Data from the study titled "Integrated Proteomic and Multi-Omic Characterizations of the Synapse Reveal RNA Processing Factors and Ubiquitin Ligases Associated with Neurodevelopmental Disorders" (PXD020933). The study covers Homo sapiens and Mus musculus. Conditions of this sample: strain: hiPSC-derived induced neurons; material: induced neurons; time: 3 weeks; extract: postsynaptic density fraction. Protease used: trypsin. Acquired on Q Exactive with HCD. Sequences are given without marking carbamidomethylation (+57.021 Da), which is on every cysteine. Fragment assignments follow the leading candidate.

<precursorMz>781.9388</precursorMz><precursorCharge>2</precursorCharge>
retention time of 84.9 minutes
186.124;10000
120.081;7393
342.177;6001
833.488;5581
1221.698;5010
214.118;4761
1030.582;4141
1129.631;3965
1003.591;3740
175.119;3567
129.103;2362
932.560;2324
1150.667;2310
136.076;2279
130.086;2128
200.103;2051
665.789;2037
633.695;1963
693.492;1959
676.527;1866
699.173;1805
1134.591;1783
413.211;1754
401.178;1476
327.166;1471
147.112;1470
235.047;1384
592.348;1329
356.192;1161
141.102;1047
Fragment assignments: 147.112 is y1 +K; 592.348 is y5; 833.488 is y7 +LQ; 932.560 is y8 +V; 1003.591 is y9 +A; 1150.667 is y10 +F; 1221.698 is y11 +A; 214.118 is b2 +NV; 342.177 is b3 +Q; 413.211 is b4 +A; 129.103 is y1-H2O; 130.086 is y1-NH3; 186.124 is a2; 200.103 is int. QA; 356.192 is int. LQN; 120.081 is imm. F
Interpretation: NVQAFAVLQNAFLK
Estimated confidence: 99%
Lower-ranked matches: none
Elemental formula: C73H115N19O19 | Explained intensity: 66% | Bonds covered: 8 of 13